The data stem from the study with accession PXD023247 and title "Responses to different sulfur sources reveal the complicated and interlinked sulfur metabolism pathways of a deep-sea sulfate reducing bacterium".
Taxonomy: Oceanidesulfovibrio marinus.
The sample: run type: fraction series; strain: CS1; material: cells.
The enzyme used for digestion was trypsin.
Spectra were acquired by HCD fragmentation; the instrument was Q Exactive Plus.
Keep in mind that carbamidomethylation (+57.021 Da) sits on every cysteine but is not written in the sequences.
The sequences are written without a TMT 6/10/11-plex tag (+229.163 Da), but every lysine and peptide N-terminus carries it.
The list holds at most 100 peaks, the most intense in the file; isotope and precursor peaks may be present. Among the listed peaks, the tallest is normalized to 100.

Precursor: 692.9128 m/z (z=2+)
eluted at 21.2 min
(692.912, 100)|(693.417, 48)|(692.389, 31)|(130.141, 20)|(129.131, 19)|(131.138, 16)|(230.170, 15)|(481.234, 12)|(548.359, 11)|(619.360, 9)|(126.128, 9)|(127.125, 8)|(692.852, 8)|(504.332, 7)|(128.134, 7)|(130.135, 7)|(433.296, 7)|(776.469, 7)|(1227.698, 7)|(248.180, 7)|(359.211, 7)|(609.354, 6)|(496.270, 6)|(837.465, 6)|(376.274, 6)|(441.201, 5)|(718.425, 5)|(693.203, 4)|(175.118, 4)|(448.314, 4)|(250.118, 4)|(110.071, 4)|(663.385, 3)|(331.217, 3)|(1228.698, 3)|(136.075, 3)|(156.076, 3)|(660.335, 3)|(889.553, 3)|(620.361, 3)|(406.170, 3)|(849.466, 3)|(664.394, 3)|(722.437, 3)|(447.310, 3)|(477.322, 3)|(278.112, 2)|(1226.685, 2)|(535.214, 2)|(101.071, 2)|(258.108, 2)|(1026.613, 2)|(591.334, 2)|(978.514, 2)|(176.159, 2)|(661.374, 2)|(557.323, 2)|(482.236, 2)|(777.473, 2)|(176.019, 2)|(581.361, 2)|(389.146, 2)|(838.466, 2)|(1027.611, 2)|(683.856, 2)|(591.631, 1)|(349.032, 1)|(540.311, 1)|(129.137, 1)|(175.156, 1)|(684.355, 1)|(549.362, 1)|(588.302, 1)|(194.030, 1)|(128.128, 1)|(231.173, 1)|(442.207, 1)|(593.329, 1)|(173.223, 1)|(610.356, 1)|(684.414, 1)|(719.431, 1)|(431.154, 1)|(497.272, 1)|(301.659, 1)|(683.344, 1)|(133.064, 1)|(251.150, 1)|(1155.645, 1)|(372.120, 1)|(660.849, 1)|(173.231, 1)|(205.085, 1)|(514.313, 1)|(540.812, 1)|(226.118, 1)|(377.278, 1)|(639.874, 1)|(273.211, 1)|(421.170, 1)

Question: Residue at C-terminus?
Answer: Residue: lysine (K).

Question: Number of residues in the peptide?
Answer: 8 residues in total.

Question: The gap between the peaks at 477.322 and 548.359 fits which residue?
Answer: The gap amounts to 71.037; the matching residue is alanine (A) at residue mass 71.037.

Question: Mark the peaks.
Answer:
y1 +K 376.274
y2 +T 477.322
y3 +A 548.359
y4 +N[+0.9840] 663.385
y5 +I 776.469
y6 +I 889.553
y7 +H 1026.613
b1 +E 359.211
b2 +H 496.270
b3 +I 609.354
b4 +I 722.437
b5 +N[+0.9840] 837.465
a1 331.217
a3 581.361
parent²⁺ 692.912
H immonium 110.071
cleaved tag 230.170
reporter 126.128
reporter 127.125
reporter 128.128
reporter 128.134
reporter 129.131
reporter 129.137
reporter 130.135
reporter 130.141
reporter 131.138
cleaved tag iso1 231.173
y1 iso1 377.278
b2 iso1 497.272
y3 iso1 549.362
b3 iso1 610.356
y4 iso1 664.394
parent²⁺ iso1 693.417
y5 iso1 777.473
b5 iso1 838.466
y7 iso1 1027.611

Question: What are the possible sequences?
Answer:
  EHIIN[+0.9840]ATK	0.99

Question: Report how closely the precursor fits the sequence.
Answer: The calculated value is m/z 692.9137, and the resulting error is -1.2 ppm.

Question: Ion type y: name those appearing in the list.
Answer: y1, y2, y3, y4, y5, y6 and y7.

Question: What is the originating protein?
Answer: Xanthine dehydrogenase family protein subunit M (DQK91_14280, A0A6P1ZIL5), residues 40 to 47.

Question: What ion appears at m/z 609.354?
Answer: At m/z 609.354: b3, corresponding to the first 3 residues (EHI), charge 1+.